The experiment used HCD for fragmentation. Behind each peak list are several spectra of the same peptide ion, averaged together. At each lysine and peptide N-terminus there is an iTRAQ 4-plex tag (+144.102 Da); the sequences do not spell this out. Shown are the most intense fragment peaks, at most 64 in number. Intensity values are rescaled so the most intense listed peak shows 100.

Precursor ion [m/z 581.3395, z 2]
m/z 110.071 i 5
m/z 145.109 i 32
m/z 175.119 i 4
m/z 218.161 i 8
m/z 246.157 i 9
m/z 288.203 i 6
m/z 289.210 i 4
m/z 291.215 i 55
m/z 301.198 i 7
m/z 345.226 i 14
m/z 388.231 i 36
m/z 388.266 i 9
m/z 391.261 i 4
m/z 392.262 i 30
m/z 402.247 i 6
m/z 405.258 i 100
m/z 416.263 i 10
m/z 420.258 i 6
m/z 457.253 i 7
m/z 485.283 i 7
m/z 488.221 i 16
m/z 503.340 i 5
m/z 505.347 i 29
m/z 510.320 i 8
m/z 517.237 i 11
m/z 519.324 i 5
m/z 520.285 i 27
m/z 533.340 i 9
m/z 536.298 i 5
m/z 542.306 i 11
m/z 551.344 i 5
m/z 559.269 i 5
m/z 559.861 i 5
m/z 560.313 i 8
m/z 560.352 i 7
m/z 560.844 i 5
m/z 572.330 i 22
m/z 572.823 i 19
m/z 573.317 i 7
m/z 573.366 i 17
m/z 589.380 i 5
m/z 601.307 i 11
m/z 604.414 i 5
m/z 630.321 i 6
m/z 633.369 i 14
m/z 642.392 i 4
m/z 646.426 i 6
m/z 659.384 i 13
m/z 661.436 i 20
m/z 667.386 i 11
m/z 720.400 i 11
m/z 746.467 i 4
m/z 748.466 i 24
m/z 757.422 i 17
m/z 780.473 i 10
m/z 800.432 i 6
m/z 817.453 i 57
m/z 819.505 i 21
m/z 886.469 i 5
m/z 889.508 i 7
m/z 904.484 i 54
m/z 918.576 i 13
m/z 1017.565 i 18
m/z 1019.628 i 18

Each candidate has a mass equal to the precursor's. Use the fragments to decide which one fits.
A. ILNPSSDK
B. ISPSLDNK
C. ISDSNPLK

Result: B, ISPSLDNK. How many b and y ions match? 2 for A, 10 for B and 4 for C.

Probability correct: 99%
Annotation: y2+ (405.26), y6+ (817.45), y1+ (291.22), y7+ (904.48), y2-NH3+ (388.23), intact tag (145.11), y3+ (520.29), precursor-H2O++ (572.33), precursor-NH3++ (572.82), b6+ (757.42), b2+ (345.23), y4+ (633.37), y5+ (720.40), precursor-NH3++ iso1 (573.32), y6-NH3+ (800.43), y7-H2O+ (886.47), b5+ (642.39)